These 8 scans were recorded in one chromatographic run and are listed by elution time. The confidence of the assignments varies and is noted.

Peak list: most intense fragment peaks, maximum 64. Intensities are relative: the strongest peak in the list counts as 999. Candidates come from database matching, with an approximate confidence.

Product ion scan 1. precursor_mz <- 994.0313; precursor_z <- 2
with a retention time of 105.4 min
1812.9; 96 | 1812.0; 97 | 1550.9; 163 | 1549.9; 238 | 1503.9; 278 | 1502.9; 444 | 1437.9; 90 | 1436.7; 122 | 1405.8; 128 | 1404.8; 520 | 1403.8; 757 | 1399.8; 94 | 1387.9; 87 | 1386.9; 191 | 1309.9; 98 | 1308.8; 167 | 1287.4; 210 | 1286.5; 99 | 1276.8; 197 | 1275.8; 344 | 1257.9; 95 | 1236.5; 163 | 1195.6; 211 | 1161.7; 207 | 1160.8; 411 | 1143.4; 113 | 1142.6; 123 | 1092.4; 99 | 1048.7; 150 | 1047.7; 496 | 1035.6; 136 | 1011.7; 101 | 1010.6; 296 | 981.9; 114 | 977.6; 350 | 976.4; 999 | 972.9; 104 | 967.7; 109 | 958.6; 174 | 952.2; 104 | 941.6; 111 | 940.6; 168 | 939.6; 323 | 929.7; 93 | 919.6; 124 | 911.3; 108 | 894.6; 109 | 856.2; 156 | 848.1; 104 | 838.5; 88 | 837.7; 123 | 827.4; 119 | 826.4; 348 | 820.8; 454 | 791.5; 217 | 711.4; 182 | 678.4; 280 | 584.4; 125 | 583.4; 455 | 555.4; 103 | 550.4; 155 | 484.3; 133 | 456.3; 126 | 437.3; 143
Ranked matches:
- AGFAHVQDLAGQIQIYVR picked at isotope +1 | firm, 99%
Peak identities:
1812.9; 96 b(17)+i | 1812.0; 97 b(17) | 1550.9; 163 b(15)+i | 1549.9; 238 b(15) | 1503.9; 278 y(13)+i | 1502.9; 444 y(13) | 1437.9; 90 b(14)+i | 1436.7; 122 b(14) | 1405.8; 128 none | 1404.8; 520 y(12)+i | 1403.8; 757 y(12) | 1399.8; 94 none | 1387.9; 87 none | 1386.9; 191 none | 1309.9; 98 b(13)+i | 1308.8; 167 b(13) | 1287.4; 210 none | 1286.5; 99 none | 1276.8; 197 y(11)+i | 1275.8; 344 y(11) | 1257.9; 95 none | 1236.5; 163 none | 1195.6; 211 b(12) | 1161.7; 207 y(10)+i | 1160.8; 411 y(10) | 1143.4; 113 none | 1142.6; 123 none | 1092.4; 99 none | 1048.7; 150 y(9)+i | 1047.7; 496 y(9) | 1035.6; 136 none | 1011.7; 101 b(10)+i | 1010.6; 296 b(10) | 981.9; 114 none | 977.6; 350 y(8)+i | 976.4; 999 y(8) | 972.9; 104 none | 967.7; 109 none | 958.6; 174 y(8)-H2O | 952.2; 104 none | 941.6; 111 none | 940.6; 168 b(9)+i | 939.6; 323 b(9) | 929.7; 93 y(16)^2 | 919.6; 124 y(7) | 911.3; 108 none | 894.6; 109 none | 856.2; 156 y(15)^2 | 848.1; 104 none | 838.5; 88 none | 837.7; 123 none | 827.4; 119 b(8)+i | 826.4; 348 b(8) | 820.8; 454 y(14)^2 | 791.5; 217 y(6) | 711.4; 182 b(7) | 678.4; 280 y(5) | 584.4; 125 b(6)+i | 583.4; 455 b(6) | 555.4; 103 a(6) | 550.4; 155 y(4) | 484.3; 133 b(5) | 456.3; 126 a(5) | 437.3; 143 y(3)

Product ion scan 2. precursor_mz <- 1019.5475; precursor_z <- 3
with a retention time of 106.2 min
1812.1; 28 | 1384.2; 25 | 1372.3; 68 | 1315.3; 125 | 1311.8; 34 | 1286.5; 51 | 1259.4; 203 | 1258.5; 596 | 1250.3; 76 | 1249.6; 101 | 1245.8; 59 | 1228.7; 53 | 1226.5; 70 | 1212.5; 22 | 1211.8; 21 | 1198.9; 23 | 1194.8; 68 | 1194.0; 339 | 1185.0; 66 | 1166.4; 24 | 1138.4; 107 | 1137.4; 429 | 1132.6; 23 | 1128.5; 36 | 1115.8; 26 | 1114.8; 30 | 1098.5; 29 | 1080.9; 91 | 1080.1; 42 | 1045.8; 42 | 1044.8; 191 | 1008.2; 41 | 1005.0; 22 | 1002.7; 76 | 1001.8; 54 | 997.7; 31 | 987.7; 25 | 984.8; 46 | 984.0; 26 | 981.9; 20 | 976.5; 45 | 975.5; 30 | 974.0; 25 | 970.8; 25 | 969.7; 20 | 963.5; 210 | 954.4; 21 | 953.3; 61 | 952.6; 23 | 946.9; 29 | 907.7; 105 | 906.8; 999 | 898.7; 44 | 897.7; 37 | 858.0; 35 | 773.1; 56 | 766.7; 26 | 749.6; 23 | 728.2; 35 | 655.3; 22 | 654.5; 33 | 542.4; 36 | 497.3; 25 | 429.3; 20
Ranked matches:
- LSNNIEINAYIPGIGHNLQEH[Carbamidomethyl]SVVLVR | speculative, 15%
- LSNNIEINAYIPGIGH[Carbamidomethyl]NLQEHSVVLVR | speculative, 15%
- anything else | fair, 70%
Peak identities (best match):
1812.1; 28 y(16) | 1384.2; 25 none | 1372.3; 68 none | 1315.3; 125 none | 1311.8; 34 none | 1286.5; 51 none | 1259.4; 203 none | 1258.5; 596 y(22)^2 | 1250.3; 76 none | 1249.6; 101 y(22)-H2O^2 or y(22)-NH3^2 | 1245.8; 59 b(11) | 1228.7; 53 none | 1226.5; 70 none | 1212.5; 22 none | 1211.8; 21 none | 1198.9; 23 none | 1194.8; 68 none | 1194.0; 339 y(21)^2 | 1185.0; 66 none | 1166.4; 24 none | 1138.4; 107 none | 1137.4; 429 y(20)^2 | 1132.6; 23 b(10) | 1128.5; 36 none | 1115.8; 26 none | 1114.8; 30 none | 1098.5; 29 none | 1080.9; 91 none | 1080.1; 42 y(19)^2 | 1045.8; 42 none | 1044.8; 191 y(18)^2 | 1008.2; 41 none | 1005.0; 22 none | 1002.7; 76 none | 1001.8; 54 none | 997.7; 31 none | 987.7; 25 none | 984.8; 46 none | 984.0; 26 none | 981.9; 20 none | 976.5; 45 none | 975.5; 30 none | 974.0; 25 none | 970.8; 25 none | 969.7; 20 b(9) | 963.5; 210 y(17)^2 | 954.4; 21 none | 953.3; 61 none | 952.6; 23 b(9)-NH3 | 946.9; 29 none | 907.7; 105 none | 906.8; 999 y(16)^2 | 898.7; 44 none | 897.7; 37 none | 858.0; 35 none | 773.1; 56 y(13)^2 | 766.7; 26 none | 749.6; 23 none | 728.2; 35 none | 655.3; 22 none | 654.5; 33 none | 542.4; 36 b(5) | 497.3; 25 none | 429.3; 20 b(4)

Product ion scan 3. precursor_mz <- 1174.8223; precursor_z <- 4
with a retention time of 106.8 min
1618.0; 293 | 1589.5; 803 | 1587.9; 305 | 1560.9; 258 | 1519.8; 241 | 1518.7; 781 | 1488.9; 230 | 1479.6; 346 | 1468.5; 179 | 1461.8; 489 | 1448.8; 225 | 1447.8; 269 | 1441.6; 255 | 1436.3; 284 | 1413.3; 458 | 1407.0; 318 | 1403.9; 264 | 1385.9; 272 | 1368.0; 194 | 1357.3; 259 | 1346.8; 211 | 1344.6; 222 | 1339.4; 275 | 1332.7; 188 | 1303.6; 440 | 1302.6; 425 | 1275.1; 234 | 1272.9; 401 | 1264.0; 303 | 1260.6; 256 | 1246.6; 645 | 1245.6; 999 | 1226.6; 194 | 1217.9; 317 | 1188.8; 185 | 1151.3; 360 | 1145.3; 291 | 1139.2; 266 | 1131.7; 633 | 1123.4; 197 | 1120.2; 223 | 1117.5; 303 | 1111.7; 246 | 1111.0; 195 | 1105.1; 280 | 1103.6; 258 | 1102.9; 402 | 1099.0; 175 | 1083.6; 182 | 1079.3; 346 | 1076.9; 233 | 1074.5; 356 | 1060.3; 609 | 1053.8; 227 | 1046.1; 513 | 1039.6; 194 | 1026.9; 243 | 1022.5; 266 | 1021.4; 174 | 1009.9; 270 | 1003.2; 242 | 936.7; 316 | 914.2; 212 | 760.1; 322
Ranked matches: no reliable match

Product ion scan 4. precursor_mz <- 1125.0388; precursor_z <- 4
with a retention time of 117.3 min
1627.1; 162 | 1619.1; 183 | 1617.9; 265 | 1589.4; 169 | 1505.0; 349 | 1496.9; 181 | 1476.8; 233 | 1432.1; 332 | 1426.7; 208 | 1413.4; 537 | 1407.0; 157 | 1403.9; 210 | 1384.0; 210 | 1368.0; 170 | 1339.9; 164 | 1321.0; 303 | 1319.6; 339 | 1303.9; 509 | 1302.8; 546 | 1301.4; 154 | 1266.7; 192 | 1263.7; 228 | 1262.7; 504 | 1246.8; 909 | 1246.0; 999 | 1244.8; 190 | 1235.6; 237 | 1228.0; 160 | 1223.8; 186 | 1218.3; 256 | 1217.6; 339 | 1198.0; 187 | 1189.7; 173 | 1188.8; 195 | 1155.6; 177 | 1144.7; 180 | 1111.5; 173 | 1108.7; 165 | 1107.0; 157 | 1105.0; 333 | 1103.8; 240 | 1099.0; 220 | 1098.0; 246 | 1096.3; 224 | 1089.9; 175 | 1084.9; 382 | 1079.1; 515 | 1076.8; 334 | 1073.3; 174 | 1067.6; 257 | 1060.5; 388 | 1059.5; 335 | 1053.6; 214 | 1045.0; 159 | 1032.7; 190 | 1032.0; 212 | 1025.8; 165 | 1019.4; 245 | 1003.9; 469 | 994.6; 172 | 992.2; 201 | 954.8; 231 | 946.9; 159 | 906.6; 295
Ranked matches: none found

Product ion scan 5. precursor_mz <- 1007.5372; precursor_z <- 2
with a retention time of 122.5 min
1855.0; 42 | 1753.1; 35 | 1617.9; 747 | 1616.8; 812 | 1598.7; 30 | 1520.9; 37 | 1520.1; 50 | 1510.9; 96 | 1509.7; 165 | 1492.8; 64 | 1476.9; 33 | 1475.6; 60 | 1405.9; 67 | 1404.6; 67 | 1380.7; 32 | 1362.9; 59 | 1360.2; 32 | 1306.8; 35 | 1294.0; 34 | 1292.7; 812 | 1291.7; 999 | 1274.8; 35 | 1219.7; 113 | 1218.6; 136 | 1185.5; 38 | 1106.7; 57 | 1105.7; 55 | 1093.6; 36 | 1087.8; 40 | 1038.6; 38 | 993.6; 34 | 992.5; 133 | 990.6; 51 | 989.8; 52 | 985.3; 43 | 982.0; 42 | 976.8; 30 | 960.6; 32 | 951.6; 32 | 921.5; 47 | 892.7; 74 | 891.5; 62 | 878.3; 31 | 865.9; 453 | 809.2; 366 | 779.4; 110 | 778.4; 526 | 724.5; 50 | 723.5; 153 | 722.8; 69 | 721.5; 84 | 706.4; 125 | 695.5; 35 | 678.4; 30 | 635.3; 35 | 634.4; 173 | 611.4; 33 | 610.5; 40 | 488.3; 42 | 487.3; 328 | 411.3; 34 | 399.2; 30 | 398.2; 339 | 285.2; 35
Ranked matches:
- [Carbamidomethyl]-LNLPDLPTTTIGSFPQSR | fair, 65%
- anything else | speculative, 35%
Peak identities:
1855.0; 42 none | 1753.1; 35 b(16) | 1617.9; 747 y(15)+i | 1616.8; 812 y(15) | 1598.7; 30 none | 1520.9; 37 none | 1520.1; 50 none | 1510.9; 96 b(14)-H2O+i | 1509.7; 165 b(14)-H2O | 1492.8; 64 none | 1476.9; 33 none | 1475.6; 60 none | 1405.9; 67 none | 1404.6; 67 y(13) | 1380.7; 32 b(13) | 1362.9; 59 b(13)-H2O | 1360.2; 32 none | 1306.8; 35 none | 1294.0; 34 none | 1292.7; 812 y(12)+i | 1291.7; 999 y(12) | 1274.8; 35 none | 1219.7; 113 none | 1218.6; 136 b(11)-H2O | 1185.5; 38 none | 1106.7; 57 b(10)-NH3 | 1105.7; 55 b(10)-H2O | 1093.6; 36 y(10) | 1087.8; 40 none | 1038.6; 38 none | 993.6; 34 y(9)+i | 992.5; 133 y(9) | 990.6; 51 none | 989.8; 52 none | 985.3; 43 none | 982.0; 42 none | 976.8; 30 none | 960.6; 32 none | 951.6; 32 none | 921.5; 47 b(8) | 892.7; 74 none | 891.5; 62 y(8) | 878.3; 31 none | 865.9; 453 y(16)^2 | 809.2; 366 y(15)^2 | 779.4; 110 y(7)+i | 778.4; 526 y(7) | 724.5; 50 b(6)+i | 723.5; 153 b(6) | 722.8; 69 none | 721.5; 84 y(6) | 706.4; 125 b(6)-NH3 | 695.5; 35 a(6) | 678.4; 30 none | 635.3; 35 y(5)+i | 634.4; 173 y(5) | 611.4; 33 none | 610.5; 40 b(5) | 488.3; 42 y(4)+i | 487.3; 328 y(4) | 411.3; 34 none | 399.2; 30 b(3)+i | 398.2; 339 b(3) | 285.2; 35 b(2)

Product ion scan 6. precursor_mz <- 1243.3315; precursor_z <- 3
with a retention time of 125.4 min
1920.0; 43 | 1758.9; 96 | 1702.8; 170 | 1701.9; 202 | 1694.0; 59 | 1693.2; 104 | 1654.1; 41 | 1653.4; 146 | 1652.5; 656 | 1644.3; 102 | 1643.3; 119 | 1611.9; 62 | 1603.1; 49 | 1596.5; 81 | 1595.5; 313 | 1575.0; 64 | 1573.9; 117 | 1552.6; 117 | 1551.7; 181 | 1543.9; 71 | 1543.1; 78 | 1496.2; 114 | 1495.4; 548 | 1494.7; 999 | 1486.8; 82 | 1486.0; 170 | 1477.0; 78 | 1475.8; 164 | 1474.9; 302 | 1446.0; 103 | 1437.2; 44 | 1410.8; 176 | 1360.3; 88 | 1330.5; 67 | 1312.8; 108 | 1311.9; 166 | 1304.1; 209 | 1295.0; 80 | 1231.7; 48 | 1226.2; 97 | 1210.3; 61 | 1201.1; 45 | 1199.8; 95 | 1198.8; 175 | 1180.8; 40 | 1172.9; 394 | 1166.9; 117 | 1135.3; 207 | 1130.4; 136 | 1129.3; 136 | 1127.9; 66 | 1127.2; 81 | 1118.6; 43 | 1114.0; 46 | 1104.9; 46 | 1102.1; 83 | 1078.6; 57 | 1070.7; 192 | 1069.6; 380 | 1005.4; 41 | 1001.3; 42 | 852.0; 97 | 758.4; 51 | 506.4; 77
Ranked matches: no confident match

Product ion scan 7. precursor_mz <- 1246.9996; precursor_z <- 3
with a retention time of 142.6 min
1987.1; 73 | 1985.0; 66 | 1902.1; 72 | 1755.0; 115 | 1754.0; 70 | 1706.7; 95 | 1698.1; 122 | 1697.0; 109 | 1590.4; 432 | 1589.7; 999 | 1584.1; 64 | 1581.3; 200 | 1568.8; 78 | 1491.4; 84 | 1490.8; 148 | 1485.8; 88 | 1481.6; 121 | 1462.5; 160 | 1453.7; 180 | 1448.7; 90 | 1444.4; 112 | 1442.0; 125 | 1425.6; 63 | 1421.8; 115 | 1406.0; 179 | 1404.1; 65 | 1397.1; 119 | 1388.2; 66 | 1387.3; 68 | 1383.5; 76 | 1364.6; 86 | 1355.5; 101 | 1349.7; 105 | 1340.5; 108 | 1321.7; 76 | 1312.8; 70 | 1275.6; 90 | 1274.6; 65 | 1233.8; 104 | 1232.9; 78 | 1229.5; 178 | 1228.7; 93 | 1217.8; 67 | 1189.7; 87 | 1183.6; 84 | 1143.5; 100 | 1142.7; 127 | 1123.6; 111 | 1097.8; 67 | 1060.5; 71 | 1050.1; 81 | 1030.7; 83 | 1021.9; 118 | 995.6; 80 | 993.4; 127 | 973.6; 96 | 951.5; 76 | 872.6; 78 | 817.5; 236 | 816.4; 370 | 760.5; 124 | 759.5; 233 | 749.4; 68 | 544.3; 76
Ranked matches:
- LNVSFPQAALGDEIK[Carboxymethyl]IPTLNNEVMLTIPAGTQTGK | speculative, 25%
- anything else | fair, 75%
Peak identities:
1987.1; 73 none | 1985.0; 66 y(19) | 1902.1; 72 none | 1755.0; 115 b(16) | 1754.0; 70 none | 1706.7; 95 y(32)^2 | 1698.1; 122 none | 1697.0; 109 none | 1590.4; 432 none | 1589.7; 999 y(30)^2 | 1584.1; 64 none | 1581.3; 200 none | 1568.8; 78 none | 1491.4; 84 none | 1490.8; 148 b(27)^2 | 1485.8; 88 none | 1481.6; 121 none | 1462.5; 160 none | 1453.7; 180 none | 1448.7; 90 none | 1444.4; 112 none | 1442.0; 125 y(27)^2 | 1425.6; 63 none | 1421.8; 115 none | 1406.0; 179 none | 1404.1; 65 none | 1397.1; 119 none | 1388.2; 66 none | 1387.3; 68 none | 1383.5; 76 none | 1364.6; 86 none | 1355.5; 101 none | 1349.7; 105 y(25)^2 | 1340.5; 108 none | 1321.7; 76 none | 1312.8; 70 none | 1275.6; 90 none | 1274.6; 65 none | 1233.8; 104 none | 1232.9; 78 none | 1229.5; 178 none | 1228.7; 93 none | 1217.8; 67 y(12) | 1189.7; 87 none | 1183.6; 84 none | 1143.5; 100 none | 1142.7; 127 y(21)^2 | 1123.6; 111 none | 1097.8; 67 none | 1060.5; 71 y(30)^3 | 1050.1; 81 y(20)^2 | 1030.7; 83 none | 1021.9; 118 none | 995.6; 80 none | 993.4; 127 y(19)^2 | 973.6; 96 y(10) | 951.5; 76 none | 872.6; 78 y(9) | 817.5; 236 none | 816.4; 370 none | 760.5; 124 y(8)+i | 759.5; 233 y(8) | 749.4; 68 none | 544.3; 76 none

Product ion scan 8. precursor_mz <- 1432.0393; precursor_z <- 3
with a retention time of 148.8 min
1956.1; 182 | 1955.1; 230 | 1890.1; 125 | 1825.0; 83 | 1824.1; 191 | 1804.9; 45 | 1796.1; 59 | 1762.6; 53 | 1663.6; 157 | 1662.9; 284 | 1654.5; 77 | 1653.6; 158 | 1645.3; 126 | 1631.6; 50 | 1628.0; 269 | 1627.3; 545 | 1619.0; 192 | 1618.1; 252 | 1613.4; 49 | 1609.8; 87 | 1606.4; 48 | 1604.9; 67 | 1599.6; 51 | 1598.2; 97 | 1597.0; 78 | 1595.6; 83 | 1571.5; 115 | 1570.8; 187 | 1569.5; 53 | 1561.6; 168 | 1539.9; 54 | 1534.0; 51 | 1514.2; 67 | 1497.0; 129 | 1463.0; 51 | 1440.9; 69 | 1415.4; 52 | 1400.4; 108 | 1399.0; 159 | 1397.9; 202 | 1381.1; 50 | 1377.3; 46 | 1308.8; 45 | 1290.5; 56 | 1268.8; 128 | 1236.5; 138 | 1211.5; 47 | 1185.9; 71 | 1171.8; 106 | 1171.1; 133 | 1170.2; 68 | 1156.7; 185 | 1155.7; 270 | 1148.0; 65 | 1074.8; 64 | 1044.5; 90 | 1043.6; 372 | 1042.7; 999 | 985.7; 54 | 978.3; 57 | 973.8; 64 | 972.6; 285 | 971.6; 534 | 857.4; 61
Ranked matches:
- [Carbamidomethyl]-TTDVTGVVHLPEGTEMVMPGDNVEMTVELIAPIAIEDGTR | speculative, 25%
- TTDVTGVVH[Carbamidomethyl]LPEGTEMVMPGDNVEMTVELIAPIAIEDGTR | speculative, 5%
- anything else | fair, 70%
Peak identities (best match):
1956.1; 182 b(18)+i | 1955.1; 230 b(18) | 1890.1; 125 none | 1825.0; 83 b(17)+i | 1824.1; 191 b(17) | 1804.9; 45 none | 1796.1; 59 none | 1762.6; 53 none | 1663.6; 157 none | 1662.9; 284 none | 1654.5; 77 none | 1653.6; 158 b(31)-H2O^2 | 1645.3; 126 none | 1631.6; 50 none | 1628.0; 269 none | 1627.3; 545 none | 1619.0; 192 none | 1618.1; 252 b(30)-H2O^2 | 1613.4; 49 none | 1609.8; 87 none | 1606.4; 48 none | 1604.9; 67 none | 1599.6; 51 none | 1598.2; 97 none | 1597.0; 78 none | 1595.6; 83 none | 1571.5; 115 none | 1570.8; 187 none | 1569.5; 53 none | 1561.6; 168 b(29)-H2O^2 | 1539.9; 54 none | 1534.0; 51 none | 1514.2; 67 none | 1497.0; 129 y(14) | 1463.0; 51 none | 1440.9; 69 none | 1415.4; 52 none | 1400.4; 108 none | 1399.0; 159 y(13)+i | 1397.9; 202 y(13) | 1381.1; 50 none | 1377.3; 46 none | 1308.8; 45 none | 1290.5; 56 none | 1268.8; 128 y(12) | 1236.5; 138 y(23)^2 | 1211.5; 47 none | 1185.9; 71 none | 1171.8; 106 none | 1171.1; 133 y(22)^2 | 1170.2; 68 none | 1156.7; 185 y(11)+i | 1155.7; 270 y(11) | 1148.0; 65 none | 1074.8; 64 none | 1044.5; 90 none | 1043.6; 372 y(10)+i | 1042.7; 999 y(10) | 985.7; 54 none | 978.3; 57 b(18)^2 | 973.8; 64 none | 972.6; 285 y(9)+i | 971.6; 534 y(9) | 857.4; 61 none

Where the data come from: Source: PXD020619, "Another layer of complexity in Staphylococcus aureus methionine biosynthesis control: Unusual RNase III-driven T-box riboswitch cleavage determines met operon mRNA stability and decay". Species: Staphylococcus aureus subsp. aureus str. Newman. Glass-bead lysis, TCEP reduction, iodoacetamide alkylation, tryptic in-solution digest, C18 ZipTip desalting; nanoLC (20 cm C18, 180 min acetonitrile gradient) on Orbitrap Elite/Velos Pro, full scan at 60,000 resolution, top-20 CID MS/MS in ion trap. Recorded for this sample: strain: Newman; material: cells; medium: chemically defined medium without methionine; treatment: methionine addition after methionine deprivation; dose: 10 mM methionine; time: 240 min after methionine addition; method: Orbitrap Elite, label-free. Proteolytic enzyme: trypsin. Fragmentation method: CID. Fragments were measured at unit resolution, so match them within 0.5 m/z.